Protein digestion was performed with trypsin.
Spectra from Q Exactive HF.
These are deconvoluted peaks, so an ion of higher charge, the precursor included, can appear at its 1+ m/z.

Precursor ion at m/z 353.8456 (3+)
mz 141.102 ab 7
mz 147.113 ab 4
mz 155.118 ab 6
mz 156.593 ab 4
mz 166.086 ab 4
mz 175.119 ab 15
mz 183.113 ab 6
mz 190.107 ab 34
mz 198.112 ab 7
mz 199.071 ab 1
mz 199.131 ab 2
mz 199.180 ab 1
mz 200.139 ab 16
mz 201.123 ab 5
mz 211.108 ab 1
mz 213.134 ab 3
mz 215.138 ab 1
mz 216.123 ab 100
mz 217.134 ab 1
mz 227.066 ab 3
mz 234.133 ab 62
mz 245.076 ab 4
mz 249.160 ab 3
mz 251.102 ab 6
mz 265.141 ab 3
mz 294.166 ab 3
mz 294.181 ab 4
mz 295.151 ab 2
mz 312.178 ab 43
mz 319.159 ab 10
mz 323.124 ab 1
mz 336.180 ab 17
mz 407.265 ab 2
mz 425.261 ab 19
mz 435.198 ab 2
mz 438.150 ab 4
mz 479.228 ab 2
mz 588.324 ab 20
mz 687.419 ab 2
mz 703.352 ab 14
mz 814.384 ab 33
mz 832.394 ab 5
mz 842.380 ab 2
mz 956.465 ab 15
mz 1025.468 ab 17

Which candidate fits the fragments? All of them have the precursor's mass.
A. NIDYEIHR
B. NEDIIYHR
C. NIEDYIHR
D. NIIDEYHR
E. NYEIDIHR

Select C (NIEDYIHR).

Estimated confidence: firm, 99%
Annotated peaks: 156.593 y2^2+, 175.119 y1, 200.139 a2, 211.108 b2-17, 213.134 y3^2+, 294.166 y2-18, 295.151 y2-17, 312.178 y2, 425.261 y3, 588.324 y4, 703.352 y5, 814.384 y6-18, 832.394 y6